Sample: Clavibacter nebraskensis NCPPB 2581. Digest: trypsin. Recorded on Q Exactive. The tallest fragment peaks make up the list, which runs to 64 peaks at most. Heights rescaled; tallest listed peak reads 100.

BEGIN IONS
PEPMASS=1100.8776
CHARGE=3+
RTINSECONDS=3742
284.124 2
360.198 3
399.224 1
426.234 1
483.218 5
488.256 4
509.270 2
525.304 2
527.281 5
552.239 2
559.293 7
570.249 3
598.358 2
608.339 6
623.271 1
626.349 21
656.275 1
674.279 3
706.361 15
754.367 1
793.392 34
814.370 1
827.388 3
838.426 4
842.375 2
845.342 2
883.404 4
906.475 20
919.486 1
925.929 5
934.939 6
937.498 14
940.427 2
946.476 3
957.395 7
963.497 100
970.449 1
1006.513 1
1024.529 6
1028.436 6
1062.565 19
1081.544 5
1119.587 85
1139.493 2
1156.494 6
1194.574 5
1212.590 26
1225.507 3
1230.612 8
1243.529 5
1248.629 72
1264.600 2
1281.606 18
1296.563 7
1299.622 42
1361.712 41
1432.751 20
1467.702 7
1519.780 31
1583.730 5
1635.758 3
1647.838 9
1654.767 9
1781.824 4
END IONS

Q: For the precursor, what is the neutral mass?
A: Computed: 3299.611 Da. Method: (m/z − 1.00728) × 3.

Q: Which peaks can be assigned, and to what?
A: y4 = 360.198; y5 +Q = 488.256; y6 +A = 559.293; y7 +F = 706.361; y8 +S = 793.392; y9 +L = 906.475; y10 +G = 963.497; y11 +V = 1062.565; y12 +G = 1119.587; y13 +E = 1248.629; y14 +I = 1361.712; y15 +A = 1432.751; y16 +S = 1519.780; y17 +Q = 1647.838; b4 = 399.224; b5 +Q = 527.281; b6 +V = 626.349; b8 +PD = 838.426; b9 +V = 937.498; b10 +S = 1024.529; b11 +G = 1081.544; b12 +M = 1212.590; b13 +S = 1299.622; b15 +PA = 1467.702; b18 +DAQ = 1781.824; y10-17 = 946.476; y13-18 = 1230.612; b5-18 = 509.270; b6-18 = 608.339; b9-18 = 919.486; b10-18 = 1006.513; b12-18 = 1194.574; b13-18 = 1281.606; b17-18 = 1635.758; a6 = 598.358; int(PAD) = 284.124; int(PTVQ) = 426.234; int(PADAQ) = 483.218; int(PTVQV) = 525.304; int(PADAQS) = 570.249

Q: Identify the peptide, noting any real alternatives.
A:
1) TPTVQVPDVSGMSPADAQSAIEGVGLSFAQGGAR	confident

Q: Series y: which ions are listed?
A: y4, y5, y6, y7, y8, y9, y10, y11, y12, y13, y14, y15, y16 and y17.

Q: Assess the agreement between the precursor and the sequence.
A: Using the theoretical m/z of 1100.8770, one obtains an error of +0.5 ppm.

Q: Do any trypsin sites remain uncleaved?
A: No.

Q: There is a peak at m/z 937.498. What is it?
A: You are looking at b9 at m/z 937.498, which corresponds to the first 9 residues (TPTVQVPDV), charge 1+.